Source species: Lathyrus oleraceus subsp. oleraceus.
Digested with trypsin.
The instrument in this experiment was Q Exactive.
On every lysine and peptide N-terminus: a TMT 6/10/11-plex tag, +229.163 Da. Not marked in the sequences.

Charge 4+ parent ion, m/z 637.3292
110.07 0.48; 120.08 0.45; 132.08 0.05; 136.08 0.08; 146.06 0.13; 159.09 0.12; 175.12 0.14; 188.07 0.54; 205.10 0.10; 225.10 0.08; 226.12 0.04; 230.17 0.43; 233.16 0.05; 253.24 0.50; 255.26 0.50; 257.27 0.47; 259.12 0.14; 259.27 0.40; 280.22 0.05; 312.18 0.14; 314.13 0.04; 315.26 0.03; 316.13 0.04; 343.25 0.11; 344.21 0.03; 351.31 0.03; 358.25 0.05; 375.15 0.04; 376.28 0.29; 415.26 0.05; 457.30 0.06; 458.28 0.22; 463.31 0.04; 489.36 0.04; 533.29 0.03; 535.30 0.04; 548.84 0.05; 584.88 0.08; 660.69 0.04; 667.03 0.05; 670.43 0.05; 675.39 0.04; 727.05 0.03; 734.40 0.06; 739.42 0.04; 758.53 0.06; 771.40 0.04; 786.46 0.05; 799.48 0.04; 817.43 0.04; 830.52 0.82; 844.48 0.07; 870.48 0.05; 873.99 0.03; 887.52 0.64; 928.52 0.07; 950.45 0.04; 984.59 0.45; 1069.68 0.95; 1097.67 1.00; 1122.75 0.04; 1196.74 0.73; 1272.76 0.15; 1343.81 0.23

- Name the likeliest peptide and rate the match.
  KQDGPIVFIDDSHSESQW (98%)

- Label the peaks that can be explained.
  * 110.07 = immonium H
* 120.08 = immonium F
* 159.09 = immonium W
* 205.10 = y1
* 225.10 = internal SH
* 230.17 = whole tag
* 316.13 = y2-NH3
* 358.25 = b2++
* 786.46 = b10++
* 830.52 = b3
* 984.59 = b5
* 1069.68 = a6
* 1097.67 = b6
* 1196.74 = b7
* 1343.81 = b8

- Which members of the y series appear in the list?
  y1.